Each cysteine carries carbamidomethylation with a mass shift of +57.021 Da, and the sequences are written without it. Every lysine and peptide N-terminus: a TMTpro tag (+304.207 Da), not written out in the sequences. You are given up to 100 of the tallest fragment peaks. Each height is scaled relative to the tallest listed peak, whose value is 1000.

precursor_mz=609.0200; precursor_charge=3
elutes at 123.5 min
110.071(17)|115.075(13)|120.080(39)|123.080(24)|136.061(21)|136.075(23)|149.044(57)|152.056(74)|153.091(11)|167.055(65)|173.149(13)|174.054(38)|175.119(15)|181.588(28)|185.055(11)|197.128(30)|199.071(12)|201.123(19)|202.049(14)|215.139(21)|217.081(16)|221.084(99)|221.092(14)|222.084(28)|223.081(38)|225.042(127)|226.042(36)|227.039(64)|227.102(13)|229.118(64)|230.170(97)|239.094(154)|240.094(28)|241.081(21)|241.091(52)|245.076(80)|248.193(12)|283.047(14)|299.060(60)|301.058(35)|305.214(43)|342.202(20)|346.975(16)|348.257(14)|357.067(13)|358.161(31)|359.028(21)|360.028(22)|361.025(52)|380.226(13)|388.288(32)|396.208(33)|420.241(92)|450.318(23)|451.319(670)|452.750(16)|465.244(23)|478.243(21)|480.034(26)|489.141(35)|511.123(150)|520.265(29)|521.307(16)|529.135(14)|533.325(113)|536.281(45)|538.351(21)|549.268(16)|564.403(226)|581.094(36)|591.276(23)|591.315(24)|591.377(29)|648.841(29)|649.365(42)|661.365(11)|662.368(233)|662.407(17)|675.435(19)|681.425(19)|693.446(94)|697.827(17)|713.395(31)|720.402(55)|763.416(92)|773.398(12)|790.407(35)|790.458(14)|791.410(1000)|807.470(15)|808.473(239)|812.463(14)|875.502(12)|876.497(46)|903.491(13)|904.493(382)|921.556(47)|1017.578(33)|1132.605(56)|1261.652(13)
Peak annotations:
451.319  y1 +K
564.403  y2 +L
693.446  y3 +E
808.473  y4 +D
921.556  y5 +I
420.241  b1 +D
533.325  b2 +I
662.368  b3 +E
791.410  b4 +E
904.493  b5 +I
1017.578  b6 +I
1132.605  b7 +D
1261.652  b8 +E
675.435  y3-H2O
790.458  y4-H2O
773.398  b4-H2O
763.416  a4
876.497  a5
201.123  int(ID-CO)
217.081  int(DE-CO)
229.118  int(ID)
245.076  int(DE)
342.202  int(IID)
358.161  int(IDE)
305.214  cleaved tag
Proposed peptide: DIEEIIDELK
Conf.: 99%
Modified residues: only the fixed ones
Formula: C69[13C]14H139N13[15N]4O27
Intensity explained: 59%
Backbone bonds with an ion: 9 of 9
Protein's organism: Mus musculus
Measured neutral mass: 1824.038 Da
Residues the ladder does not order: none

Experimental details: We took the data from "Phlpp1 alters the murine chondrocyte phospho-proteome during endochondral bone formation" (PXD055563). In terms of species, the sample is from Mus musculus. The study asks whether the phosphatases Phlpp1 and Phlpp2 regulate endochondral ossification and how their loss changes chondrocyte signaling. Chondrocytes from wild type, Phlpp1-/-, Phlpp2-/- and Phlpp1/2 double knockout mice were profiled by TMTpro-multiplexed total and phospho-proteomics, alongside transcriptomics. Sample details: material: chondrocytes; extract: phosphopeptide enriched (Fe-NTA); fraction: 07. Digestion enzyme: trypsin. MS used: Orbitrap Fusion Lumos.